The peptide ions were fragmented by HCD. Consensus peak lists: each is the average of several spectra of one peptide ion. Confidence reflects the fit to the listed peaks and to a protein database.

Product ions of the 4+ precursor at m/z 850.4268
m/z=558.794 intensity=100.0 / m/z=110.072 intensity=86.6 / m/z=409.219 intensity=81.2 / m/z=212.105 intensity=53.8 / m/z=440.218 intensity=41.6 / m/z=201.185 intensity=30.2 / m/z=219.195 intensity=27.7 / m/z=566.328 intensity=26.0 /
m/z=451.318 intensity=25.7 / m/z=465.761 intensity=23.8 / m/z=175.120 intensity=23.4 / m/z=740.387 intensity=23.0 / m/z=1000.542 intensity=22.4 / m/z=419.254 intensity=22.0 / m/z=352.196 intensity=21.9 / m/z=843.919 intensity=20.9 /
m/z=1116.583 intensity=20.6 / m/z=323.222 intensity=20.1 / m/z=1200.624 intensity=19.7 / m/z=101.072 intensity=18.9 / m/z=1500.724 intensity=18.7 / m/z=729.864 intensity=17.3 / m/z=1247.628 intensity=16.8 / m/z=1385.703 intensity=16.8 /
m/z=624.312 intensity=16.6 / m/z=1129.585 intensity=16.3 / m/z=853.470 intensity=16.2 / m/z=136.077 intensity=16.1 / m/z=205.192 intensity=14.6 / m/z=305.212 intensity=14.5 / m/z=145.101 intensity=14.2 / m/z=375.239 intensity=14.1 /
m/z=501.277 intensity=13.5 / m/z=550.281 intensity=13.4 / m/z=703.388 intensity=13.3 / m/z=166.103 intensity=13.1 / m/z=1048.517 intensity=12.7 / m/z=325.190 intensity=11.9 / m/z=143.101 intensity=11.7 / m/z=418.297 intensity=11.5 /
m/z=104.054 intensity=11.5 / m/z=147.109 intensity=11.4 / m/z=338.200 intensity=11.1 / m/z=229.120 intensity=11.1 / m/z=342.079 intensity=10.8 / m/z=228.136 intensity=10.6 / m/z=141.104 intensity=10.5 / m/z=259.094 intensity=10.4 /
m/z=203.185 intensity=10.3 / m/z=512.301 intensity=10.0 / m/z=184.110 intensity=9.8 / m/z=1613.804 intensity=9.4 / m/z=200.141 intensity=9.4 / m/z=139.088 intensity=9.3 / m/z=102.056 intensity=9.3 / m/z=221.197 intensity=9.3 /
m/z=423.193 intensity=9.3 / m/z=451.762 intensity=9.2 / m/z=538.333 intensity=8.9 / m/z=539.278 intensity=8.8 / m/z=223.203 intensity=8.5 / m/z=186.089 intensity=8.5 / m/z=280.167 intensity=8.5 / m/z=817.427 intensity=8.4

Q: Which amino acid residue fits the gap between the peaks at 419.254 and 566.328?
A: The gap equals 147.074 and corresponds to phenylalanine (F), which has a residue mass of 147.068.

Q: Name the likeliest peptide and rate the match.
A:
- [iTRAQ8plex]-NFHNLADMPNIDVIDGQAEFINNHSLR [0.99]

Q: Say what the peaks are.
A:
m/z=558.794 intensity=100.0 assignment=b7++ / m/z=110.072 intensity=86.6 assignment=imm(H) / m/z=409.219 intensity=81.2 assignment=b4++ / m/z=212.105 intensity=53.8 assignment=internal PN / m/z=440.218 intensity=41.6 assignment=internal PNID / m/z=201.185 intensity=30.2 assignment=unknown / m/z=219.195 intensity=27.7 assignment=unknown / m/z=566.328 intensity=26.0 assignment=b2 /
m/z=451.318 intensity=25.7 assignment=unknown / m/z=465.761 intensity=23.8 assignment=b5++ / m/z=175.120 intensity=23.4 assignment=y1 / m/z=740.387 intensity=23.0 assignment=y6 / m/z=1000.542 intensity=22.4 assignment=y8 / m/z=419.254 intensity=22.0 assignment=b1 / m/z=352.196 intensity=21.9 assignment=b3++ / m/z=843.919 intensity=20.9 assignment=b12++ /
m/z=1116.583 intensity=20.6 assignment=b7 / m/z=323.222 intensity=20.1 assignment=unknown / m/z=1200.624 intensity=19.7 assignment=y10 / m/z=101.072 intensity=18.9 assignment=imm(Q) / m/z=1500.724 intensity=18.7 assignment=y13 / m/z=729.864 intensity=17.3 assignment=b10++ / m/z=1247.628 intensity=16.8 assignment=b8 / m/z=1385.703 intensity=16.8 assignment=y12 /
m/z=624.312 intensity=16.6 assignment=b8++ / m/z=1129.585 intensity=16.3 assignment=y9 / m/z=853.470 intensity=16.2 assignment=y7 / m/z=136.077 intensity=16.1 assignment=unknown / m/z=205.192 intensity=14.6 assignment=unknown / m/z=305.212 intensity=14.5 assignment=cleaved tag / m/z=145.101 intensity=14.2 assignment=unknown / m/z=375.239 intensity=14.1 assignment=y3 /
m/z=501.277 intensity=13.5 assignment=b6++ / m/z=550.281 intensity=13.4 assignment=b7-NH3++ / m/z=703.388 intensity=13.3 assignment=b3 / m/z=166.103 intensity=13.1 assignment=unknown / m/z=1048.517 intensity=12.7 assignment=unknown / m/z=325.190 intensity=11.9 assignment=internal PNI / m/z=143.101 intensity=11.7 assignment=unknown / m/z=418.297 intensity=11.5 assignment=unknown /
m/z=104.054 intensity=11.5 assignment=imm(M) / m/z=147.109 intensity=11.4 assignment=unknown / m/z=338.200 intensity=11.1 assignment=unknown / m/z=229.120 intensity=11.1 assignment=internal ID / m/z=342.079 intensity=10.8 assignment=unknown / m/z=228.136 intensity=10.6 assignment=internal NL / m/z=141.104 intensity=10.5 assignment=unknown / m/z=259.094 intensity=10.4 assignment=unknown /
m/z=203.185 intensity=10.3 assignment=unknown / m/z=512.301 intensity=10.0 assignment=y4 / m/z=184.110 intensity=9.8 assignment=internal PN-CO / m/z=1613.804 intensity=9.4 assignment=y14 / m/z=200.141 intensity=9.4 assignment=internal NL-CO / m/z=139.088 intensity=9.3 assignment=unknown / m/z=102.056 intensity=9.3 assignment=imm(E) / m/z=221.197 intensity=9.3 assignment=unknown /
m/z=423.193 intensity=9.3 assignment=unknown / m/z=451.762 intensity=9.2 assignment=unknown / m/z=538.333 intensity=8.9 assignment=a2 / m/z=539.278 intensity=8.8 assignment=internal PNIDV / m/z=223.203 intensity=8.5 assignment=unknown / m/z=186.089 intensity=8.5 assignment=internal GQ / m/z=280.167 intensity=8.5 assignment=unknown / m/z=817.427 intensity=8.4 assignment=b4

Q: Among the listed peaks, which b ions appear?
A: b1, b2, b3, b4, b5, b6, b7, b8, b10 and b12.

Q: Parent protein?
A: Probable pyridine nucleotide-disulfide oxidoreductase RclA (rclA, P77212), residues 82 to 108.

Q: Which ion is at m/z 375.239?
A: The ion y3 accounts for m/z 375.239: the last 3 residues (SLR), charge 1+.

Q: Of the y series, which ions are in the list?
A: y1, y3, y4, y6, y7, y8, y9, y10, y12, y13 and y14.